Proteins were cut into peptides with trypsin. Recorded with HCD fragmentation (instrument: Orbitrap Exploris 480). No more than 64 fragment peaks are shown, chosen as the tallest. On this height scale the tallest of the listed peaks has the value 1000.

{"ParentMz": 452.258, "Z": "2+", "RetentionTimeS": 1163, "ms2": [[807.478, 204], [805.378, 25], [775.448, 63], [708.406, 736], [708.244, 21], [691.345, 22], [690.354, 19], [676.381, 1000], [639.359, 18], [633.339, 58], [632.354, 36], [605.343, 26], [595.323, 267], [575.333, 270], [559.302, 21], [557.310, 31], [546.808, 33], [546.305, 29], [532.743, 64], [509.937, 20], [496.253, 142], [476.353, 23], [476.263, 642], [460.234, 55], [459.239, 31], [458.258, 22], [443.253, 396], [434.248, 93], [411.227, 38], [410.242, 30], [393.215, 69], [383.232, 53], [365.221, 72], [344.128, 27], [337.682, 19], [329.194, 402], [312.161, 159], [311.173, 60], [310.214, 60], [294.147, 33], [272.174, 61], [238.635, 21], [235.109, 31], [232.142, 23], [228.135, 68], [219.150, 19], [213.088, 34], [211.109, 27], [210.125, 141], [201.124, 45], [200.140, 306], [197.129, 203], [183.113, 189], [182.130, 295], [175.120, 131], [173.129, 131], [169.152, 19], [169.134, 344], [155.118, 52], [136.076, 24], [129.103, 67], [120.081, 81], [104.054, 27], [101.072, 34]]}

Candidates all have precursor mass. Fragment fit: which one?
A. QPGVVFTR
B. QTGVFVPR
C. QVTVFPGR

C fits best.

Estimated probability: 99%
Matched peaks: a1 101.072, imm. F 120.081, internal VT-CO 173.129, y1 175.120, internal VT-H2O 183.113, a2 200.140, internal VT 201.124, b2-H2O 210.125, b2-NH3 211.109, b2 228.135, y2 232.142, y4^2+ 238.635, b3-H2O 311.173, y3 329.194, b4-H2O 410.242, b4-NH3 411.227, prec-H2O^2+ 443.253, y4-NH3 459.239, y4 476.263, b5-H2O 557.310, y5 575.333, y6 676.381, y7 775.448